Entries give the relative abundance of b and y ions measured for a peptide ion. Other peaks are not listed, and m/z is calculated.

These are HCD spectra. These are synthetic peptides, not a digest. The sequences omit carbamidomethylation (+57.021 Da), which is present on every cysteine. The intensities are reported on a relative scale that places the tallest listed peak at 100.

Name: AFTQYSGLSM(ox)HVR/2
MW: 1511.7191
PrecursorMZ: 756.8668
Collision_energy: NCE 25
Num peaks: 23
175.119 13 y1
219.113 23 b2
274.187 7 y2
320.160 10 b3
411.246 14 y3
448.219 10 b4
533.261 10 y9++
558.282 9 y4
597.290 20 y10++
611.282 17 b5
645.314 31 y5
647.814 100 y11++
698.314 6 b6
721.348 17 y12++
758.398 9 y6
815.419 42 y7
868.420 7 b8
902.451 89 y8
1065.515 71 y9
1193.573 16 y10
1239.546 3 b11
1294.621 11 y11
1338.615 10 b12

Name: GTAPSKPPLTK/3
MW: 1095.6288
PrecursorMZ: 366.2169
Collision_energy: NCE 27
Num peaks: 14
147.113 7 y1
159.076 16 b2
248.160 10 y2
278.179 9 y5++
342.226 3 y6++
361.245 2 y3
385.742 9 y7++
434.269 100 y8++
458.297 13 y4
469.787 29 y9++
555.350 62 y5
683.445 12 y6
770.477 30 y7
867.530 3 y8

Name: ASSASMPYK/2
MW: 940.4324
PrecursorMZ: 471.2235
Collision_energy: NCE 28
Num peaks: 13
147.113 16 y1
159.076 48 b2
246.108 5 b3
310.176 6 y2
317.146 6 b4
392.189 4 y7++
407.229 66 y3
435.705 4 y8++
538.269 12 y4
625.301 54 y5
696.339 42 y6
783.371 100 y7
870.403 21 y8

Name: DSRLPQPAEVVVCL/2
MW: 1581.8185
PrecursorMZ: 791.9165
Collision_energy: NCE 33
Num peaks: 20
132.102 3 y1
292.133 100 y2
359.167 11 b3
391.201 16 y3
397.711 5 b7++
433.230 14 b8++
472.251 8 b4
490.269 2 y4
497.751 67 b9++
547.285 57 b10++
569.304 1 b5
596.820 11 b11++
646.354 2 b12++
697.363 42 b6
865.453 7 b8
886.470 2 y8
994.495 34 b9
1093.564 27 b10
1192.632 27 b11
1291.700 19 b12

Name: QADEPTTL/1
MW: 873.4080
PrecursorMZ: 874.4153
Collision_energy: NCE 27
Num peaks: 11
200.103 6 b2
233.150 11 y2
315.130 8 b3
334.197 4 y3
431.250 100 y4
444.173 28 b4
541.225 3 b5
560.293 6 y5
642.273 6 b6
675.320 1 y6
743.321 8 b7

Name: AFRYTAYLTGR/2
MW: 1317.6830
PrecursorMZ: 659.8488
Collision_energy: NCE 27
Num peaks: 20
175.119 49 y1
219.113 17 b2
232.140 13 y2
333.188 16 y3
375.214 57 b3
437.216 11 b7++
446.272 18 y4
550.796 25 y9++
572.793 7 b10++
609.336 30 y5
624.330 10 y10++
639.325 17 b5
680.373 30 y6
710.362 15 b6
781.420 65 y7
873.425 30 b7
944.484 100 y8
986.509 37 b8
1087.557 23 b9
1144.579 27 b10

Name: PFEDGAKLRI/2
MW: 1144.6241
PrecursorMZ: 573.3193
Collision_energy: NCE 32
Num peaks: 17
132.102 3 y1
245.128 38 b2
288.203 6 y2
329.224 3 y6++
374.171 15 b3
386.737 8 y7++
401.287 7 y3
451.259 9 y8++
489.198 11 b4
507.772 8 b9++
524.793 37 y9++
529.382 9 y4
600.419 6 y5
657.441 58 y6
772.468 57 y7
901.510 100 y8
1048.579 65 y9

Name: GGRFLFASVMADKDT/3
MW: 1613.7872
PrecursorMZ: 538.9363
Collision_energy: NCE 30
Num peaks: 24
120.066 9 y1
235.092 2 y2
271.151 3 b3
339.690 5 b6++
340.650 19 y6++
363.187 22 y3
375.208 6 b7++
390.184 2 y7++
418.220 4 b4
418.724 10 b8++
468.259 2 b9++
478.214 34 y4
549.251 87 y5
678.372 31 b6
680.292 100 y6
748.372 13 b14++
749.409 39 b7
779.360 13 y7
836.441 66 b8
866.392 14 y8
935.510 39 b9
937.430 3 y9
1066.550 2 b10
1252.614 2 b12